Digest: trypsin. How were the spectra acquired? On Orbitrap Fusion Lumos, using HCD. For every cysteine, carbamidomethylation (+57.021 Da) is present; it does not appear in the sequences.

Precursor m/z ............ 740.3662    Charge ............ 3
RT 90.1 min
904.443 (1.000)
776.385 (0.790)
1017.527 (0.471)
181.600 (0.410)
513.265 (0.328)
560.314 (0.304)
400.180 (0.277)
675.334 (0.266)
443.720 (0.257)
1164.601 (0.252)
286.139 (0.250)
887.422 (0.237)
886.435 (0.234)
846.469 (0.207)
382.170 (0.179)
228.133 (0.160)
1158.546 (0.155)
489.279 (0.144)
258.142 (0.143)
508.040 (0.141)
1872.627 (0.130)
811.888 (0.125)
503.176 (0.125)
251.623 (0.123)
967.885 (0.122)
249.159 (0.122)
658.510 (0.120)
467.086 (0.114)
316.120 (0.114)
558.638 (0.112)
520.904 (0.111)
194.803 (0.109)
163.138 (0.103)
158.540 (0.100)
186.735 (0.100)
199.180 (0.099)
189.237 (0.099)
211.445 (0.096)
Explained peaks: 489.279: y4, 560.314: y5 +A, 675.334: y6 +D, 776.385: y7 +T, 904.443: y8 +Q, 1017.527: y9 +I, 1164.601: y10 +F, 286.139: b3 +[Formyl]-SGL, 400.180: b4 +N, 513.265: b5 +L, 886.435: y8-H2O, 887.422: y8-NH3, 443.720: y8-H2O++, 382.170: b4-H2O, 258.142: a3, 228.133: internal LN
Sequence: [Formyl]-SGLNLEGLENFIQTDASINR
Confidence: 65%
Close rivals: S[Formyl]GLNLEGLENFIQTDASINR [20%]; something else [15%]
Neutral mass: 2218.077 Da